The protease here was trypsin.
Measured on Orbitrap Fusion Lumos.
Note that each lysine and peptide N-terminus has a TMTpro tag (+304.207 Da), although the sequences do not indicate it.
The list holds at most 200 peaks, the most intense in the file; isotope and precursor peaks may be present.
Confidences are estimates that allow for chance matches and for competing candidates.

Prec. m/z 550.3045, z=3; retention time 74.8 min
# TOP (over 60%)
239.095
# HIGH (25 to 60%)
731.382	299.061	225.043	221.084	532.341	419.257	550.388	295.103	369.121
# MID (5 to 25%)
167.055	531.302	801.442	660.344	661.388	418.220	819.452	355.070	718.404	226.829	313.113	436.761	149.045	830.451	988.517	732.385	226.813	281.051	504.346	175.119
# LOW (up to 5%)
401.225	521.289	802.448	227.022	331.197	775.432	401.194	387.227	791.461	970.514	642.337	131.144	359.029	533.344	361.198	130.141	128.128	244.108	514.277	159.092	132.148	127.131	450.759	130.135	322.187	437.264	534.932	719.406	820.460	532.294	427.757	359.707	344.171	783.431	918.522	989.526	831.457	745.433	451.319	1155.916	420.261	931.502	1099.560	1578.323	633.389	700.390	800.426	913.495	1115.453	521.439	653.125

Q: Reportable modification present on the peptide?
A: The answer is no.

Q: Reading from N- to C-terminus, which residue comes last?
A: R, that is, arginine.

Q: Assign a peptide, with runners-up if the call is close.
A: NIEGTVAEIGWR (prob. 99%)

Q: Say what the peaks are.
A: tag reporter at 127.131, tag reporter at 128.128, tag reporter at 130.135, tag reporter at 130.141, tag reporter at 131.144, tag reporter at 132.148, imm W at 159.092, y1 at 175.119, y2-NH3 at 344.171, y2 at 361.198, y3-NH3 at 401.194, y3 at 418.220, b1 at 419.257, b1 13C at 420.261, a2 at 504.346, y4-NH3 at 514.277, y4 at 531.302, b2 at 532.341, b2 13C at 533.344, a3 at 633.389, y5-H2O at 642.337, y5 at 660.344, b3 at 661.388, b4-H2O at 700.390, b4 at 718.404, b4 13C at 719.406, y6 at 731.382, y6 13C at 732.385, a5 at 791.461, b5-H2O at 801.442, b5-H2O 13C at 802.448, b5 at 819.452, b5 13C at 820.460, y7 at 830.451, y7 13C at 831.457, y8-H2O at 913.495, b6 at 918.522, y8 at 931.502, y9-H2O at 970.514, y9 at 988.517, y9 13C at 989.526, y10-H2O at 1099.560

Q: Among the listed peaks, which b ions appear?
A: b1, b2, b3, b4, b5 and b6.

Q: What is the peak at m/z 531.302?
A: The annotation at m/z 531.302 is y4, which stands for the last 4 residues (IGWR), charge 1+.